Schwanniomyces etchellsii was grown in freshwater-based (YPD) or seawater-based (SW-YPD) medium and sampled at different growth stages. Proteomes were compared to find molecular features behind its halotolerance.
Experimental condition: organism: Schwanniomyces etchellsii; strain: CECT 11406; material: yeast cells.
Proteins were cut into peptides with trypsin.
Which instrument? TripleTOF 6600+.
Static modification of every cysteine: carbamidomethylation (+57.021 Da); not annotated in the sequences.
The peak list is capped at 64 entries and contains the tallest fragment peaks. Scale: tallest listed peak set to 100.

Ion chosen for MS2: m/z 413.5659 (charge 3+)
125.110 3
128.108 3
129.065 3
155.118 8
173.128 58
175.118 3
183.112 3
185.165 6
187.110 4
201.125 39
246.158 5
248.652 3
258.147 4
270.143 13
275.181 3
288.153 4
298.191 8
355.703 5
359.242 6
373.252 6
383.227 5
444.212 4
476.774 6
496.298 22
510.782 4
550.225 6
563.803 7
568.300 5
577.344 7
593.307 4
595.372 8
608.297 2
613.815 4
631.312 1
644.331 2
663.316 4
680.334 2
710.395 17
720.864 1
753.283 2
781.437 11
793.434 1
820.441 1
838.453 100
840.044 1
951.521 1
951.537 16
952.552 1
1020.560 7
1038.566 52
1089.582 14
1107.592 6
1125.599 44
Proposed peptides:
1. LSSIGADVHLAR | confident, 99%
Theoretical neutral mass: 1237.6779 Da
Precursor mass error: -1.6 ppm
Matched intensity: 80%
Cleavages seen: 11 of 11
Neutral mass: 1237.676 Da
Fragment matches: 838.453 is y8, 173.128 is a2, 1038.566 is y10, 1125.599 is y11, 201.125 is b2, 496.298 is y4, 710.395 is y6, 951.537 is y9, 270.143 is b3-H2O, 781.437 is y7, 298.191 is y5^2+, 595.372 is y5, 1020.560 is y10-H2O, 1107.592 is y11-H2O, 359.242 is y3, 383.227 is b4-H2O, 355.703 is y6^2+, 246.158 is y2, 258.147 is int(SIG), 288.153 is b3, 510.782 is y10-H2O^2+, 129.065 is int(GA), 175.118 is y1, 183.112 is b2-H2O, 248.652 is y4^2+, 644.331 is b7, 820.441 is y8-H2O